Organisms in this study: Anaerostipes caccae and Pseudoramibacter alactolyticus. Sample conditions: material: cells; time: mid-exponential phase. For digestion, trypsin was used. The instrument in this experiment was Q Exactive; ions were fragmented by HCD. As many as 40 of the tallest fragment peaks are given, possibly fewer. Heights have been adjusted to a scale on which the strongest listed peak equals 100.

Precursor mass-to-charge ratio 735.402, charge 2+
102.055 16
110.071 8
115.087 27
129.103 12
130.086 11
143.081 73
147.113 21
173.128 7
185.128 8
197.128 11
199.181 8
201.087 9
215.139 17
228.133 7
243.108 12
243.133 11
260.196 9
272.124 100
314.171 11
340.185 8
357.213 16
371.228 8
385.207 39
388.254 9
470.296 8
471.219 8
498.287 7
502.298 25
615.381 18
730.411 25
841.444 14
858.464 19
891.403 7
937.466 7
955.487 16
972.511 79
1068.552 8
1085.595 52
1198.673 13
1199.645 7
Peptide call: AAELLNQDLNQLK (99%)
Modified residues: none
Calculated mass: 1468.7886 Da
Cleavages seen: 11 of 12
Protein's organism: Pseudoramibacter alactolyticus
Observed mass: 1468.789 Da
What each peak is: y1 147.11, y2 260.20, y3 388.25, y4 502.30, y5 615.38, y6 730.41, y7 858.46, y8 972.51, y9 1085.60, y10 1198.67, b2 143.08, b3 272.12, b4 385.21, b5 498.29, y1-H2O 129.10, y1-NH3 130.09, y3-NH3 371.23, y7-NH3 841.44, y8-NH3 955.49, a2 115.09, a4 357.21, a5 470.30, internal AE 201.09, internal EL-CO 215.14, internal LN 228.13, internal NQ 243.11, internal EL 243.13, internal AEL 314.17, internal LNQD 471.22, imm(E) 102.06